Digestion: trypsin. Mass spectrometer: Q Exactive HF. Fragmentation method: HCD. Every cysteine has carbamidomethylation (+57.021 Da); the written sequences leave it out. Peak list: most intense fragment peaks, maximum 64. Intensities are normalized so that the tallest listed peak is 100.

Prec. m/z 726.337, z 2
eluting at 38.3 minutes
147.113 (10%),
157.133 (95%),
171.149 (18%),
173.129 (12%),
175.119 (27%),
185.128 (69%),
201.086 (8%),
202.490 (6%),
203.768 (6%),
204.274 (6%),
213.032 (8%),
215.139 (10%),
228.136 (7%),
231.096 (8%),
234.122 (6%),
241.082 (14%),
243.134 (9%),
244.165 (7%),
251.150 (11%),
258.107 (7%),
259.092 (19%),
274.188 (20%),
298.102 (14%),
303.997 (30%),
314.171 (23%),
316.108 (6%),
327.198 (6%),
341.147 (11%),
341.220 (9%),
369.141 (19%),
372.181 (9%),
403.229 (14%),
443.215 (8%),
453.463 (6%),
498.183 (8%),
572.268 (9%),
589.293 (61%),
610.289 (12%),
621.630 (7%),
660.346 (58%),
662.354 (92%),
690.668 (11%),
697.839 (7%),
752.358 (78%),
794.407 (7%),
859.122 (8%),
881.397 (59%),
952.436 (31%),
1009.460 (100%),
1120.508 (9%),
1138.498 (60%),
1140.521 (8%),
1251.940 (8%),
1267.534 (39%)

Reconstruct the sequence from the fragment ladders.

A neutral mass of 1450.659 Da follows from the precursor at m/z 726.337 with charge 2+.

Beginning at water plus a proton (19.018), read the y ions from the C-terminus:
y1 175.119: +156.101 = R
y2 274.188: +99.069 = V
y3 403.229: +129.041 = E
y? 589.293: +186.064 = a gap, perhaps W, or A + D, or E + G
y? 752.358: +163.065 = Y
y? 881.397: +129.039 = E
y? 952.436: +71.039 = A
y? 1009.460: +57.024 = G
y? 1138.498: +129.038 = E
y? 1267.534: +129.036 = E
How far from the last y ion to MH+? 184.13 = a gap, perhaps A + L/I

Start at 1.007 (a proton) and follow the b series from the N-terminus:
b2 185.128: +184.121 = a gap, perhaps A + L/I
b3 314.171: +129.043 = E
b4 443.215: +129.044 = E

Partial sequence: {184.121}EEGAEY{186.064}EVR.

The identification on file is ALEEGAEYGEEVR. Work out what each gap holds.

AL accounts for the 184.121 gap (calc. 184.121).
GE accounts for the 186.064 gap (calc. 186.064).
Peptide mass: 1450.658 Da (calculated).

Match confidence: high, 99%
Ions assigned:
175.119 y1
274.188 y2
403.229 y3
589.293 y5
752.358 y6
881.397 y7
952.436 y8
1009.460 y9
1138.498 y10
1267.534 y11
185.128 b2
314.171 b3
443.215 b4
572.268 y5-NH3
157.133 a2
201.086 internal-AE
215.139 internal-LE-CO
231.096 internal-EE-CO
241.082 internal-EE-H2O
243.134 internal-LE
258.107 internal-EGA
259.092 internal-EE